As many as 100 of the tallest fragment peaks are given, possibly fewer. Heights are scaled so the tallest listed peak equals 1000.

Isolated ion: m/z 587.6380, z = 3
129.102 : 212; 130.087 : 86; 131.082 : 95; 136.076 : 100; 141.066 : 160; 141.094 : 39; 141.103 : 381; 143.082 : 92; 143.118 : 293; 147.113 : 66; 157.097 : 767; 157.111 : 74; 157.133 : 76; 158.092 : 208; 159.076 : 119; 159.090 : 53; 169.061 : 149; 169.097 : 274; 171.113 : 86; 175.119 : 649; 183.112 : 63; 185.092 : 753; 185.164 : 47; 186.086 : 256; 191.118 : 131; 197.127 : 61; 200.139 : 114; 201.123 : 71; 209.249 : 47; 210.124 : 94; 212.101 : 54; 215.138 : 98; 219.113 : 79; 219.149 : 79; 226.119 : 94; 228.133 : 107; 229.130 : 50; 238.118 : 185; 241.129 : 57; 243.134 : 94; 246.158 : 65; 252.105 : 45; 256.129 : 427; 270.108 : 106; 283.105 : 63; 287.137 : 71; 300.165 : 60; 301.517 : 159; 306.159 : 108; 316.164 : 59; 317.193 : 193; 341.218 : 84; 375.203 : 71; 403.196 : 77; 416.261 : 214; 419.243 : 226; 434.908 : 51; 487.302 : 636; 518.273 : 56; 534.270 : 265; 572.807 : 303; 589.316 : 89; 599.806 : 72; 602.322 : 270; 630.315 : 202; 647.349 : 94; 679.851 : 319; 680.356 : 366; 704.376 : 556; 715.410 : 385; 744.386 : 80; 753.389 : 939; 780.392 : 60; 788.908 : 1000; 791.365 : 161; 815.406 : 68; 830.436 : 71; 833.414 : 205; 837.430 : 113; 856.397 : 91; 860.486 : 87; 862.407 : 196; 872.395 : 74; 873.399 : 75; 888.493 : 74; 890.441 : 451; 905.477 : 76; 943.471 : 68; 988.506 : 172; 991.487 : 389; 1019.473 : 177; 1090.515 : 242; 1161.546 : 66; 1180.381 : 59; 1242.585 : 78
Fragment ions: 175.12 = y1+ +R | 246.16 = y2+ +A | 317.19 = y3+ +A | 416.26 = y4+ +V | 487.30 = y5+ +A | 602.32 = y6+ +D | 715.41 = y7+ +L | 830.44 = y8+ +D | 988.51 = y10+ +GT | 572.81 = y11++ +R | 630.32 = y12++ +D | 679.85 = y13++ +V | 753.39 = y14++ +F | 788.91 = y15++ +A | 837.43 = y16++ +P | 185.09 = b2+ +SP | 256.13 = b3+ +A | 403.20 = b4+ +F | 158.09 = y1-NH3+ | 229.13 = y2-NH3+ | 300.17 = y3-NH3+ | 744.39 = y14-H2O++ | 780.39 = y15-NH3++ | 238.12 = b3-H2O+ | 157.10 = a2+ | 228.13 = a3+ | 375.20 = a4+ | 131.08 = internal GT-CO | 141.07 = internal GT-H2O | 141.10 = internal PA-CO | 143.08 = internal AA | 143.12 = internal AV-CO | 159.08 = internal GT | 169.10 = internal PA | 171.11 = internal AV | 191.12 = internal AF-CO | 219.11 = internal AF | 316.16 = internal PAF | 518.27 = internal FVDR | 680.36 = y13++ isotope
Leading candidate: SPAFVDRGTDLDAVAAR, 0.99
Mods: none; Formula: C75H121N23O26; Matched intensity: 61%; Cleavages seen: 15 of 16; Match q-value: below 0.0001; Neutral mass: 1759.892 Da

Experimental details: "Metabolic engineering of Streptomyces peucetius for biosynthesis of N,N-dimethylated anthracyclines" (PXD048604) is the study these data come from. The sample was prepared from Streptomyces peucetius subsp. caesius. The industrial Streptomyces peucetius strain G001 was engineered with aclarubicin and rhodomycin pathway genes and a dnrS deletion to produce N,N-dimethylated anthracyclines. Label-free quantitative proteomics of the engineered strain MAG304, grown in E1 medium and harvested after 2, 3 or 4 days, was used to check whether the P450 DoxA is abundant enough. Protein cleavage by trypsin. Fragmentation by HCD; spectra measured on Q Exactive HF.